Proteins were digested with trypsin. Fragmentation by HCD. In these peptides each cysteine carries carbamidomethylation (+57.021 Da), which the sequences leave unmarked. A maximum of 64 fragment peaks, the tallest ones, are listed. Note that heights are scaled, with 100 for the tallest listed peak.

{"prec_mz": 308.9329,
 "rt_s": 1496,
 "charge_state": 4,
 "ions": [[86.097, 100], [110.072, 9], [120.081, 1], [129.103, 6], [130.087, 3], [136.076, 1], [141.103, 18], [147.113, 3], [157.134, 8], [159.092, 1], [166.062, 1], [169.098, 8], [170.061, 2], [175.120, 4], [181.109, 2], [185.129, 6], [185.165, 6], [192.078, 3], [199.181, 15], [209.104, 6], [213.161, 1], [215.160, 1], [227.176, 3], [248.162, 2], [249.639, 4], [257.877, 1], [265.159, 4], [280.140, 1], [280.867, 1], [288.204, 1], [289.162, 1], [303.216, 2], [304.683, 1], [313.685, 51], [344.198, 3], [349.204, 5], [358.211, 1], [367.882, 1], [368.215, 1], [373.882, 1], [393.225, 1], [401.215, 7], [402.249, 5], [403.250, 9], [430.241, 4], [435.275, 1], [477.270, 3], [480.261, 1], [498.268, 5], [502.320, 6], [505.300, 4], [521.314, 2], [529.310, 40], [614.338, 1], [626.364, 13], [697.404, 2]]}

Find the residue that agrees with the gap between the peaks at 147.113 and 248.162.
The two peaks differ by 101.049; this matches threonine (T), residue mass 101.048.

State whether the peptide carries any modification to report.
No modification to report.

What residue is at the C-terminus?
Lysine, symbol K.

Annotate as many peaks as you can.
y1	147.11
y2	248.16
y4	477.27
y10^3	373.88
b2	185.13
b4	393.23
y1-H2O	129.10
y1-NH3	130.09
y3-H2O	358.21
a2	157.13
precursor-NH3^4	304.68
int AHA	280.14
int HALL	435.28
int LHTQ	480.26
Imm-L/I	86.10
Imm-H	110.07

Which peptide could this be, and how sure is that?
  LAHALLHTQTK	99%

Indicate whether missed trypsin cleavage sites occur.
No missed cleavages.

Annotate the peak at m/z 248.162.
The signal at m/z 248.162 is annotated y2: the last 2 residues (TK), charge 1+.

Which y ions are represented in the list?
y1, y2, y4 and y10.